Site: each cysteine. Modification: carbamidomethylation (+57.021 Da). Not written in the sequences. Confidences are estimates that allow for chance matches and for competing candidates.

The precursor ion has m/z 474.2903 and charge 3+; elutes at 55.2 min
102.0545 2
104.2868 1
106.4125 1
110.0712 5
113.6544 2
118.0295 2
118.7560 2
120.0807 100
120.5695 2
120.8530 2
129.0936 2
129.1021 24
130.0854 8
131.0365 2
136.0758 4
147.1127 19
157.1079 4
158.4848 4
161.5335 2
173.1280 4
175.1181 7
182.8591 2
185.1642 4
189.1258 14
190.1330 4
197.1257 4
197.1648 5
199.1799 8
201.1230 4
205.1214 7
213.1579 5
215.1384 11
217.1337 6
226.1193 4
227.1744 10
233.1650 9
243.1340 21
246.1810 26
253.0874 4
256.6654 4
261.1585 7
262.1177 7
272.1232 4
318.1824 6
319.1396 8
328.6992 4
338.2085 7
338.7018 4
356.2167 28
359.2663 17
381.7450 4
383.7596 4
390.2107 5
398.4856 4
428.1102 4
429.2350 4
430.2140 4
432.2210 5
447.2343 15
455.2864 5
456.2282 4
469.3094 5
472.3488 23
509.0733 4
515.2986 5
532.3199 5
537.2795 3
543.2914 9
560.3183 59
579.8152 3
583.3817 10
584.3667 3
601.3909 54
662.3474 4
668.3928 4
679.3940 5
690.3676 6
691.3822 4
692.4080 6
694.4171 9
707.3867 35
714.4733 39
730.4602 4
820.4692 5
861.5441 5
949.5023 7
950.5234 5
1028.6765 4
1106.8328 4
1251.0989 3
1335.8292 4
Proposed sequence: KNFGLFLEILVK
Confidence: 0.99
Mods: none | Formula: C70H113N15O16 | Theoretical neutral mass: 1419.8490 Da | Mass error: +0.1 ppm | Intensity explained: 74% | Neutral mass: 1419.849 Da | Order taken from the database: K1-F3
Matched peaks: 102.0545 (immonium E), 120.0807 (immonium F), 129.1021 (y1-H2O), 130.0854 (y1-NH3), 147.1127 (y1), 185.1642 (int. LV-CO), 199.1799 (int. IL-CO), 213.1579 (int. LV), 215.1384 (int. LE-CO), 226.1193 (b2-NH3), 227.1744 (int. IL), 233.1650 (int. LF-CO), 243.1340 (int. LE), 246.1810 (y2), 261.1585 (int. LF), 262.1177 (int. NF), 318.1824 (int. FGL), 319.1396 (int. NFG), 338.2085 (int. LEI-H2O), 356.2167 (int. LEI), 359.2663 (y3), 390.2107 (b3), 432.2210 (int. NFGL), 447.2343 (b4), 455.2864 (int. EILV), 472.3488 (y4), 532.3199 (a5), 543.2914 (b5-NH3), 560.3183 (b5), 583.3817 (y5-H2O), 584.3667 (y5-NH3), 601.3909 (y5), 679.3940 (a6), 707.3867 (b6), 714.4733 (y6), 820.4692 (b7), 861.5441 (y7)

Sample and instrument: Sample conditions: run type: standard. These are HCD spectra. Source: synthetic peptides.